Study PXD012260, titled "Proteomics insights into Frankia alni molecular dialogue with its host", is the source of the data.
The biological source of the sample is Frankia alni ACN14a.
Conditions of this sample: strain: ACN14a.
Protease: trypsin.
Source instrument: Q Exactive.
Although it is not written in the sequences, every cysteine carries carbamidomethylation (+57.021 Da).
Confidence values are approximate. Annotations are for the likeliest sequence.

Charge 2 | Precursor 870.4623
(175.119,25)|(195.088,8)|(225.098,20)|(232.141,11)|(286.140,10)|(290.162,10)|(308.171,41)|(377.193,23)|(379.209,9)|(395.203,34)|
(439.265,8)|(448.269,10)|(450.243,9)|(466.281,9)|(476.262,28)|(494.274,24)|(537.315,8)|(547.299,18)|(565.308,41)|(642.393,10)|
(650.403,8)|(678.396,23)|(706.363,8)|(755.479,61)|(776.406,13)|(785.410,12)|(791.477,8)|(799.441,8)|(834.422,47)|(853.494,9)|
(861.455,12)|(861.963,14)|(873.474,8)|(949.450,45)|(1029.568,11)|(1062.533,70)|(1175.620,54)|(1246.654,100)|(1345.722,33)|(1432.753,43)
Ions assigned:
m/z 175.119: y1
m/z 195.088: internal GH
m/z 225.098: internal HS
m/z 232.141: y2
m/z 290.162: b3-H2O
m/z 308.171: b3
m/z 377.193: b4-H2O
m/z 379.209: y3
m/z 395.203: b4
m/z 450.243: y4
m/z 476.262: b5-H2O
m/z 494.274: b5
m/z 537.315: a6
m/z 547.299: b6-H2O
m/z 565.308: b6
m/z 650.403: a7
m/z 678.396: b7
m/z 706.363: y7
m/z 776.406: y15-H2O++
m/z 785.410: y15++
m/z 791.477: b8
m/z 834.422: y8
m/z 861.455: p-H2O++
m/z 861.963: p-H2O++ iso1
m/z 949.450: y9
m/z 1062.533: y10
m/z 1175.620: y11
m/z 1246.654: y12
m/z 1345.722: y13
m/z 1432.753: y14
Best match: LGHSVAIIDQNAAAFGR
Probability: 99%
Mods: none
Calculated mass: 1738.9115 Da
Precursor mass error: -0.8 ppm
Protein: Trk system potassium uptake protein trkA (K(+)-uptake protein trkA) (FRAAL2085, Q0RP01)
Organism: Frankia alni
Order not fixed by the main ion series: L1-G2, N11-A13